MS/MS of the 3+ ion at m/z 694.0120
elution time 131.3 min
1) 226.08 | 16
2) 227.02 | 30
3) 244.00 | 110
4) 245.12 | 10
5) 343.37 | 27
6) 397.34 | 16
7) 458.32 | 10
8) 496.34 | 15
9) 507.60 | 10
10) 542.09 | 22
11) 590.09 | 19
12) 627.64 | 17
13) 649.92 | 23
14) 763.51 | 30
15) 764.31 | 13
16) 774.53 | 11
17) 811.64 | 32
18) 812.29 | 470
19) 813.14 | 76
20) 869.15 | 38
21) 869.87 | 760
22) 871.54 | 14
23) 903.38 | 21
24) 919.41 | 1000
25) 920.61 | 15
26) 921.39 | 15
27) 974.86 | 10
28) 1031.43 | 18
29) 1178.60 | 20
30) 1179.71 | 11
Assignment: DQVDPFSLFQEFMVHLK
How sure: very strong
PTMs: none
Calculated monoisotopic mass: 2079.0135 Da
Error: +0.3 ppm
Matched intensity: 86%
Bond coverage: 6 of 16
Observed mass: 2079.014 Da
Order not shown by the fragments: D1-Q2, F6-L8, F9-Q10, E11-K17
Fragment ions: b2-17 at 227.02; b2 at 244.00; b3 at 343.37; y12^2 at 763.51; y13^2 at 812.29; y14^2 at 869.87; y7 at 903.38; y15^2 at 919.41; y9 at 1178.60; y9 isotope at 1179.71

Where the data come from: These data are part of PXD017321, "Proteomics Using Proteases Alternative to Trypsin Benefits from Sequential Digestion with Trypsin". Species of origin: Schizosaccharomyces pombe OY26. Sample details: strain: oy26; material: whole cell lysate; extract: in-gel digest with AspN. Digestion enzyme: Asp-N. The spectra come from LTQ Orbitrap Elite, and fragmentation was by CID. MS2 resolution: low (0.5 m/z tolerance).